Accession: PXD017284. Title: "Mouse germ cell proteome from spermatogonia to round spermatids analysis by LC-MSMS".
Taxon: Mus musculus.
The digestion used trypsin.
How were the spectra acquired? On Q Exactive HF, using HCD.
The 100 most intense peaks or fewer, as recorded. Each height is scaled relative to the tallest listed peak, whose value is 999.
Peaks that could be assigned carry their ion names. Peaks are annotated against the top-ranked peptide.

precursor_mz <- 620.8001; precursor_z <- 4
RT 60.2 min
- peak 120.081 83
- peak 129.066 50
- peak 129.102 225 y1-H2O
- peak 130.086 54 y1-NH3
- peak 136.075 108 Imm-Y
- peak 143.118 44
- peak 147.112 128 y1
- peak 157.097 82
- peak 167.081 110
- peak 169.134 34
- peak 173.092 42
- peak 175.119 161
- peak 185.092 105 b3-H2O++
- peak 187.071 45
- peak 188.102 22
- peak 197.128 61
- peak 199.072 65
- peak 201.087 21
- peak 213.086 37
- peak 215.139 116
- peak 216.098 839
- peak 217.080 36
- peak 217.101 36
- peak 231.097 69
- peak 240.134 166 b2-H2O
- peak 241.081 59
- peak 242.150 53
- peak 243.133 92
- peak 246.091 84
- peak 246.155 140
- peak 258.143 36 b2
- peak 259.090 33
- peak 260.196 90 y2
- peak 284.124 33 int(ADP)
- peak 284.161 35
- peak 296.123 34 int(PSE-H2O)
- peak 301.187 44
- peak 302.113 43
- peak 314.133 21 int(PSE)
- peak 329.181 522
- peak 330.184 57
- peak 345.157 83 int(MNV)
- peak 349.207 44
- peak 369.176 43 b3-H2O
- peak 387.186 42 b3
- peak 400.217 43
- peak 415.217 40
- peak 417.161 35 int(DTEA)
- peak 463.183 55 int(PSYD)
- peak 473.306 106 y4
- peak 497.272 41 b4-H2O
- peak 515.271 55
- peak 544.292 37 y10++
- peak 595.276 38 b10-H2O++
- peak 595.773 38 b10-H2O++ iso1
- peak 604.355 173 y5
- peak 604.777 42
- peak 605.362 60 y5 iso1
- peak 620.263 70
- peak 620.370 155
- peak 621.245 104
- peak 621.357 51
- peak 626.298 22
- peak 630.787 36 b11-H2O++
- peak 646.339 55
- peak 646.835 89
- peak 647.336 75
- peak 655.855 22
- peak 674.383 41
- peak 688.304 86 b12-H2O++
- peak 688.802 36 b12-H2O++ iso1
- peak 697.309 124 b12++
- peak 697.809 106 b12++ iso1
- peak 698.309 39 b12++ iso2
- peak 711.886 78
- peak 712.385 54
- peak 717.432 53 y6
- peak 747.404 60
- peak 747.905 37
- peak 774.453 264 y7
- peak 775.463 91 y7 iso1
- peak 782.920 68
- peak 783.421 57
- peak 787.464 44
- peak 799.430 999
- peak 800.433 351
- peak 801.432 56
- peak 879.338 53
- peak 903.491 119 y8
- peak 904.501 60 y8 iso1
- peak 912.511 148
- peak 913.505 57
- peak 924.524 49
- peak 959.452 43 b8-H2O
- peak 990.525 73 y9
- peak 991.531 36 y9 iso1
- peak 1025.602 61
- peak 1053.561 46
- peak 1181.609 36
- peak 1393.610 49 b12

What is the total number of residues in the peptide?
22 residues in total.

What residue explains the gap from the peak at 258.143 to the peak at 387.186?
The spacing comes out at 129.043. That corresponds to glutamate (E), residue mass 129.043.

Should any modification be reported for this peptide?
No, none to report.

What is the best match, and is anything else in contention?
EKEKPSYDTEADPSEGLMNVLK, 0.99
Probably mixed in: TNIIPVLEDAR (2+), giving 175.119 [y1], 216.098 [b2], 246.155 [y2], 329.181 [b3], 799.430 [y7], 912.511 [y8], 1025.602 [y9]